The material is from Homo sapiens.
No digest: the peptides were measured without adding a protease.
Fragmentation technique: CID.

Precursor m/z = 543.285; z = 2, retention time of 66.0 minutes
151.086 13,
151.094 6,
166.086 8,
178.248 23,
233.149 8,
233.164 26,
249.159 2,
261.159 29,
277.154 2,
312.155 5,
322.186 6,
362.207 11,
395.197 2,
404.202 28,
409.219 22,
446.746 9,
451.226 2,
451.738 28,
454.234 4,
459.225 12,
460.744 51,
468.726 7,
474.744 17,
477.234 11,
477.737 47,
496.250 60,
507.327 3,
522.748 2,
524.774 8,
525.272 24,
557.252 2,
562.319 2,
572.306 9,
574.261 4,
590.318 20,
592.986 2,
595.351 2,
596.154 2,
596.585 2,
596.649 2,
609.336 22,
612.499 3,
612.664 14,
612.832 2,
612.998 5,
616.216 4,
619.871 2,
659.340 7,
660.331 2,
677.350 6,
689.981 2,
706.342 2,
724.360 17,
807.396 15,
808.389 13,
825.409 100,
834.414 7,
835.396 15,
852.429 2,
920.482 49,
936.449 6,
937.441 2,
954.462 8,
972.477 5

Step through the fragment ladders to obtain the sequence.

Converting the precursor at m/z 543.285 (2+) to neutral mass gives 1084.555 Da.

y ladder, starting at 19.018 for water plus a proton, read from the C-terminus:
y1 166.086: +147.068 = F
y2 322.186: +156.100 = R
y3 409.219: +87.033 = S
y4 496.250: +87.031 = S
y5 609.336: +113.086 = L/I
y6 724.360: +115.024 = D
y7 825.409: +101.049 = T
y8 972.477: +147.068 = F
From: last y ion; to: whole peptide (MH+); difference: 113.09 = L/I

Series: b; read from: N-terminus; start: a proton (1.007):
b2 261.159: +260.152 = tentatively F + L/I, order unknown
b3 362.207: +101.048 = T
b4 477.234: +115.027 = D
b5 590.318: +113.084 = L/I
b6 677.350: +87.032 = S
b8 920.482: +243.132 = tentatively D + K, or R + S, order unknown
(MH+ - H2O) less the final b ion: 147.07 = F

The matching sequence is IFTDLSSRF, which has a calculated mass of 1084.555 Da. The ladders do not distinguish L from I.

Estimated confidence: firm, 99%
Assignments: 166.09: y1; 322.19: y2; 409.22: y3; 496.25: y4; 609.34: y5; 724.36: y6; 825.41: y7; 972.48: y8; 261.16: b2; 362.21: b3; 477.23: b4; 590.32: b5; 677.35: b6; 920.48: b8; 460.74: b8++; 807.40: y7-H2O; 808.39: y7-NH3; 404.20: y7-H2O++; 954.46: y8-H2O; 477.74: y8-H2O++; 459.23: b4-H2O; 572.31: b5-H2O; 659.34: b6-H2O; 451.74: b8-H2O++; 233.16: a2; 562.32: a5